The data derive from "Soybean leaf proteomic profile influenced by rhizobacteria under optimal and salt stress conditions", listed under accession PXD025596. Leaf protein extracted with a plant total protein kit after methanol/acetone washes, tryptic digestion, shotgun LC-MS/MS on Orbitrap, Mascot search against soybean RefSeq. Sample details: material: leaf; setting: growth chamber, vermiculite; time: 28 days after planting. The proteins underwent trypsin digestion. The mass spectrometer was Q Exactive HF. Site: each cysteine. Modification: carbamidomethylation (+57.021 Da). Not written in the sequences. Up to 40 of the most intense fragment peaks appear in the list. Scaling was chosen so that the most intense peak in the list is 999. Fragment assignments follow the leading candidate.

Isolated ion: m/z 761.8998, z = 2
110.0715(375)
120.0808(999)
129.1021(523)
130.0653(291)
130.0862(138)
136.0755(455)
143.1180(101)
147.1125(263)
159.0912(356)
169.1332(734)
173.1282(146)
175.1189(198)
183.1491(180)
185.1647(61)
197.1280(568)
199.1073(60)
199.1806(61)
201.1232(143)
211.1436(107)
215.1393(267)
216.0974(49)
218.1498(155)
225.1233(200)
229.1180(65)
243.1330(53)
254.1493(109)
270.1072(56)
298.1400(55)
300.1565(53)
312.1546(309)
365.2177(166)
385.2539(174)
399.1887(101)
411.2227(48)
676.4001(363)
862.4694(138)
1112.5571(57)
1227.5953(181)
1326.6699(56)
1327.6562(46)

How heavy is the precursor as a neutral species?
The m/z less the proton mass (1.00728), all multiplied by 2, is 1521.785 Da.

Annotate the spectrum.
| m/z | ion |
|---|---|
| 120.0808 | imm F |
| 129.1021 | y1-H2O |
| 130.0862 | y1-NH3 |
| 136.0755 | imm Y |
| 147.1125 | y1 |
| 159.0912 | imm W |
| 169.1332 | a2 |
| 197.1280 | b2 |
| 199.1073 | int PT |
| 201.1232 | y2-NH3 |
| 215.1393 | int TL |
| 218.1498 | y2 |
| 312.1546 | int PVD |
| 365.2177 | y3 |
| 399.1887 | int PVDS |
| 411.2227 | b4 |
| 676.4001 | y6 |
| 1227.5953 | y10 |
| 1326.6699 | y11 |

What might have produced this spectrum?
- VPVDSYWPTLFAK [0.99]

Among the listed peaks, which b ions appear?
b2 and b4.